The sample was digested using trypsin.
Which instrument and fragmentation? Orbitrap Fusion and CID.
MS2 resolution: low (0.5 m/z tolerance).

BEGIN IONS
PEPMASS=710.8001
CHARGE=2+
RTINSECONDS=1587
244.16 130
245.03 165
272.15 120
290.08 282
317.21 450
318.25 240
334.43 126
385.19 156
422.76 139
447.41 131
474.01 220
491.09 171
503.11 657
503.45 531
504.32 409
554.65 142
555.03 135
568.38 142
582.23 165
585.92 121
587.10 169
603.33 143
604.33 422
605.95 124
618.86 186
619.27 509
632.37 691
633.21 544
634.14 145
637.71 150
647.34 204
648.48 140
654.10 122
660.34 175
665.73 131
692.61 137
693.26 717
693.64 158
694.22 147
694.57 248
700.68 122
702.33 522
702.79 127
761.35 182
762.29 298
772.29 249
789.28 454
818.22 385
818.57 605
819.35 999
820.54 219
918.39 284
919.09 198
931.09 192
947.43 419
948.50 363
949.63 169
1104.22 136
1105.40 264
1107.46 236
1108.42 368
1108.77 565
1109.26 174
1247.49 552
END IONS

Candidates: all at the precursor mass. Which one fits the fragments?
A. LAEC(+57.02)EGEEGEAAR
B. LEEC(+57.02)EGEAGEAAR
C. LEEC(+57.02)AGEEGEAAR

A, that is, LAEC(+57.02)EGEEGEAAR.

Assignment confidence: firm, 99%
Peaks accounted for:
317.21: y3
474.01: b4 or y9(2+)
503.11: y5
603.33: b5
618.86: y11(2+)
632.37: y6
660.34: b6
761.35: y7
789.28: b7
818.57: y8
918.39: b8
947.43: y9
1107.46: y10